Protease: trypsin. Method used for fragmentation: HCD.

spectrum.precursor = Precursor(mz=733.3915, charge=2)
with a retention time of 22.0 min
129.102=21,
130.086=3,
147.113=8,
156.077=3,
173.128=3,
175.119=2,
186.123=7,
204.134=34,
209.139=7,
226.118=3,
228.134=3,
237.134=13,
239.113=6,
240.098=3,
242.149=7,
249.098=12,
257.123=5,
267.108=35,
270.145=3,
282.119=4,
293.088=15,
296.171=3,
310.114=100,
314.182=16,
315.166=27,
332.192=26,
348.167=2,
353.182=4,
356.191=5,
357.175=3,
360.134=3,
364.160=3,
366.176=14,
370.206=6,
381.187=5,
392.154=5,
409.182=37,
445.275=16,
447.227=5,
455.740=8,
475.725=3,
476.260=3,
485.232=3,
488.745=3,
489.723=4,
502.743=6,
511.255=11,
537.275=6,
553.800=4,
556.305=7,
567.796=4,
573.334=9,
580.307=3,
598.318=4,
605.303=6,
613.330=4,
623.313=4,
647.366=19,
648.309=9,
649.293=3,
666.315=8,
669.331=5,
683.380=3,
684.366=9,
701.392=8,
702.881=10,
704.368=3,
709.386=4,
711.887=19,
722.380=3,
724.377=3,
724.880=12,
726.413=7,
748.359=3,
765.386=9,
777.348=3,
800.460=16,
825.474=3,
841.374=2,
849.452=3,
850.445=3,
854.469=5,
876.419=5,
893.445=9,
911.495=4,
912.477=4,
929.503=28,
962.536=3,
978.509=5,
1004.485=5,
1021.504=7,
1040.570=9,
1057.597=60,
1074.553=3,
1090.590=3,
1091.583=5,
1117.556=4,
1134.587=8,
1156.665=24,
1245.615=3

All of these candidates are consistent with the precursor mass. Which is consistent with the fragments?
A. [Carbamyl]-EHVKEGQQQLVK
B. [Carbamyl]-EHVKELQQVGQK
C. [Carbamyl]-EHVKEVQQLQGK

C.

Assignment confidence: confident, 99%
Assignments:
310.114 b2
1057.597 y9
409.182 b3
204.134 y2
929.503 y8
315.166 y3-NH3
332.192 y3
1156.665 y10
129.102 y1-H2O
647.366 y11++
800.460 y7
445.275 y4
314.182 y3-H2O
237.134 HV internal
724.880 precursor-NH3++
511.255 b8++
765.386 b6
684.366 y6-NH3
573.334 y5
648.309 b5-H2O
1040.570 y9-NH3
893.445 b7
666.315 b5
1134.587 b9
701.392 y6
147.113 y1
209.139 HV-CO internal
1021.504 b8
186.123 y2-H2O
242.149 QL internal
556.305 y5-NH3
537.275 b4
370.206 QQL internal
502.743 b8-NH3++
876.419 b7-NH3
381.187 a3
1004.485 b8-NH3
447.227 b7++
257.123 QQ internal
356.191 VQQ internal
282.119 a2
911.495 y8-H2O
567.796 b9++
1117.556 b9-NH3
623.313 b10-NH3++
912.477 y8-NH3
130.086 y1-NH3
357.175 EVQ internal
649.293 b5-NH3
1245.615 b10-NH3
748.359 b6-NH3
228.134 VQ internal
485.232 EVQQ internal
724.377 precursor-H2O++